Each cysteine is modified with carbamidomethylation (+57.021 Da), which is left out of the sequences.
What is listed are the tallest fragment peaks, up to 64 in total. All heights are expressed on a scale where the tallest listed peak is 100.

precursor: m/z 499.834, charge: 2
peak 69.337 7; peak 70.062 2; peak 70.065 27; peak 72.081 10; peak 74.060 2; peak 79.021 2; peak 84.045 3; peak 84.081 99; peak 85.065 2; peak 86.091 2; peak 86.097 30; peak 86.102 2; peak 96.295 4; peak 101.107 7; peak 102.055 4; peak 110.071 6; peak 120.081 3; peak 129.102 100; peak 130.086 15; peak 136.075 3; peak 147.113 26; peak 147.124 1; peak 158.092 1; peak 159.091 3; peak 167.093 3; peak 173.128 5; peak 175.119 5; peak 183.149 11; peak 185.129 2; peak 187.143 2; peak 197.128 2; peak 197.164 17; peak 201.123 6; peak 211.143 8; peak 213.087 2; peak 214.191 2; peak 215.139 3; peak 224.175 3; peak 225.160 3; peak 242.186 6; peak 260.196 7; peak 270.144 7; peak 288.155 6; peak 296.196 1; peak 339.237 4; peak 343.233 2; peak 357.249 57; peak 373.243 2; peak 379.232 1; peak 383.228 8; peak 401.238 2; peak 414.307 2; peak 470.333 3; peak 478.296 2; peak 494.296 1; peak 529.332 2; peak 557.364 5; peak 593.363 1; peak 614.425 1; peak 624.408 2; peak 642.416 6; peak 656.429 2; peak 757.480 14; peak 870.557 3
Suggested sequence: KITVSIPLK
Conf.: 0.99
Close rivals: none found
Modified residues: none
Calculated monoisotopic mass: 997.6536 Da
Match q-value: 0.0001
Protein match: Met repressor (metJ, P0A8U8)
Neutral mass: 997.653 Da
Stretches of unproven order: none
Ions assigned:
70.065,imm P
72.081,imm V
74.060,imm T
84.081,imm K-NH3
86.097,imm L/I
101.107,a1+
129.102,y1-H2O+
130.086,y1-NH3+
147.113,y1+
214.191,a2+
224.175,b2-H2O+
225.160,b2-NH3+
242.186,b2+
260.196,y2+
270.144,int. TVS-H2O
288.155,int. TVS
339.237,y3-H2O+
343.233,b3+
357.249,y3+
401.238,int. ITVS
470.333,y4+
529.332,b5+
557.364,y5+
614.425,a6+
624.408,b6-H2O+
642.416,b6+
656.429,y6+
757.480,y7+
870.557,y8+

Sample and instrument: organism=Escherichia coli. Protein digestion was performed with trypsin. Mass spectrometer Q Exactive, fragmentation HCD.